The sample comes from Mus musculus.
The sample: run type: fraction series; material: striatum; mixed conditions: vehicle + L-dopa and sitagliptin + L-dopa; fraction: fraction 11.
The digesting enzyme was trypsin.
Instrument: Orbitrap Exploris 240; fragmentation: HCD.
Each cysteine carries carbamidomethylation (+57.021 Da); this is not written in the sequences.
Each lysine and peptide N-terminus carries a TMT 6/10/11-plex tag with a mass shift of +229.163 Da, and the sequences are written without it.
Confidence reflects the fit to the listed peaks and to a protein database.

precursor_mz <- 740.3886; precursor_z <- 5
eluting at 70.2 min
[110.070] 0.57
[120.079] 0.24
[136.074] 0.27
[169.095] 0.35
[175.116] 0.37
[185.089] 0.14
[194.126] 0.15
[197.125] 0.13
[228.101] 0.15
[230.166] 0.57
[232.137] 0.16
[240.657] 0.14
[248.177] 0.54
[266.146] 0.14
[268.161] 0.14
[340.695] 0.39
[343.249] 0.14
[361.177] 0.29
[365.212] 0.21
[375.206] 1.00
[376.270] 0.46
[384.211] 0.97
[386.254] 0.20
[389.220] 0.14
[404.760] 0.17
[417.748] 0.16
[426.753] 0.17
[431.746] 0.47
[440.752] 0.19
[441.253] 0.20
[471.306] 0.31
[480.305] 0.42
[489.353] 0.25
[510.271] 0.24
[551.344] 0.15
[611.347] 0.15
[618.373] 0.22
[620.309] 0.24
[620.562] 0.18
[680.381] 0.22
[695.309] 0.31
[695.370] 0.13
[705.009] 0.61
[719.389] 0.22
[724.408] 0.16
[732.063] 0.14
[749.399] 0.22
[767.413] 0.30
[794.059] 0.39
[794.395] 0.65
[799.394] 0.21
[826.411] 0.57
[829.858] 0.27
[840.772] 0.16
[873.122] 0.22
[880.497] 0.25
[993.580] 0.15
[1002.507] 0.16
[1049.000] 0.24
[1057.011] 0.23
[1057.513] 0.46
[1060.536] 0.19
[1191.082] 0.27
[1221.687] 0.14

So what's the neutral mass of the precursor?
3696.907 Da, found by subtracting 1.00728 from the m/z and multiplying the difference by 5.

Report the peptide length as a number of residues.
30 residues in total.

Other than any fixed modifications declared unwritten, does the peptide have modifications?
No.

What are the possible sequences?
1. IHAESLLLDPPAVPKPGDNLAEENSRDEGR	99%

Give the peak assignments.
375.21 is b5-18^2; 384.21 is b5^2; 794.40 is y20^3+i; 705.01 is y17^3; 826.41 is y21^3; 230.17 is tag ion; 110.07 is Imm-H; 431.75 is b6-18^2; 1057.51 is y17^2+i; 480.31 is b2; 340.70 is b4^2; 794.06 is y20^3; 175.12 is y1; 169.10 is int PA; 695.31 is y12^2; 767.41 is b5; 361.18 is y3; 829.86 is y15^2; 880.50 is b6; 1057.01 is y17^2; 749.40 is b5-18; 680.38 is b4; 365.21 is int PPAV; 441.25 is b6^2+i; 440.75 is b6^2; 724.41 is int PKPGD; 232.14 is y2; 611.35 is b9^2; 551.34 is b3; 993.58 is b7; 240.66 is b2^2; 343.25 is b1; 266.15 is int PPA; 268.16 is int PAV; 1221.69 is b9; 197.13 is int VP